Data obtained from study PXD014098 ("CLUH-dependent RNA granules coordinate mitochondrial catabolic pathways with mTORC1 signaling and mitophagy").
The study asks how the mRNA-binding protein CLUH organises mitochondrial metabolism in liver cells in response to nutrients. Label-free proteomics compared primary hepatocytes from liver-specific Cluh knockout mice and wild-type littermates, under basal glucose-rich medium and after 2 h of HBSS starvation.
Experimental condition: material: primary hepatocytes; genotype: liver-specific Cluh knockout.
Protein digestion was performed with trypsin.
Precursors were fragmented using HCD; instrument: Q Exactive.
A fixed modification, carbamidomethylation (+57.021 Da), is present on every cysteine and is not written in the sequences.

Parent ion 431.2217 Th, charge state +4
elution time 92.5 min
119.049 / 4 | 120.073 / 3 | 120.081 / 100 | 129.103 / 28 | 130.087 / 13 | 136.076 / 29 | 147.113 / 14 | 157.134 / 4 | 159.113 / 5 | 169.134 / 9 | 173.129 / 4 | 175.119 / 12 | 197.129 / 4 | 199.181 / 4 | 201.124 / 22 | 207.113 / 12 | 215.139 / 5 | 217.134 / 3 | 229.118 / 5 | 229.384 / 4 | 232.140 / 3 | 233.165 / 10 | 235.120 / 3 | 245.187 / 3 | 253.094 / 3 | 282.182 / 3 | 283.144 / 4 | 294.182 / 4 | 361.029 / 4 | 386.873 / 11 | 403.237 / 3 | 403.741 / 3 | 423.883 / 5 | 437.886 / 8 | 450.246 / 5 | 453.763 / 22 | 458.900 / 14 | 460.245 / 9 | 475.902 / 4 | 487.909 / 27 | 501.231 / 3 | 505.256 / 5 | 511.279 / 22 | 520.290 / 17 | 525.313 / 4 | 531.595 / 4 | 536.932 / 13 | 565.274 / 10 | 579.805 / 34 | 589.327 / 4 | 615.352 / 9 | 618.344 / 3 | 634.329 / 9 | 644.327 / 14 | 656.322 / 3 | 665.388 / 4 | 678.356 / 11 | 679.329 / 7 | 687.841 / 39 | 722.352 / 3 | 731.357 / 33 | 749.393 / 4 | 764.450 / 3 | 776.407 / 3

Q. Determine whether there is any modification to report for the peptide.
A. None.

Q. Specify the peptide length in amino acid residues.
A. The peptide has 14 residues.

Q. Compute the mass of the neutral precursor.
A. M = (m/z − 1.00728) × 4 = 1720.858 Da.

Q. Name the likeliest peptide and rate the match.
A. IFSSEHDIFRESVR, probability 99%

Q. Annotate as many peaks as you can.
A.
175.119 → y1
453.763 → y7++
511.279 → y8++
579.805 → y9++
386.873 → y9+++
644.327 → y10++
687.841 → y11++
458.900 → y11+++
731.357 → y12++
487.909 → y12+++
536.932 → y13+++
776.407 → y6-NH3
679.329 → y11-NH3++
722.352 → y12-H2O++
233.165 → a2
201.124 → int(DI-CO)
229.118 → int(DI)
253.094 → int(HD)
120.081 → immonium F
Further peaks fit a co-eluting peptide: IAIDAGFR/2 at m/z 431.74, with y4 450.246, y5 565.274, y6 678.356, y7 749.393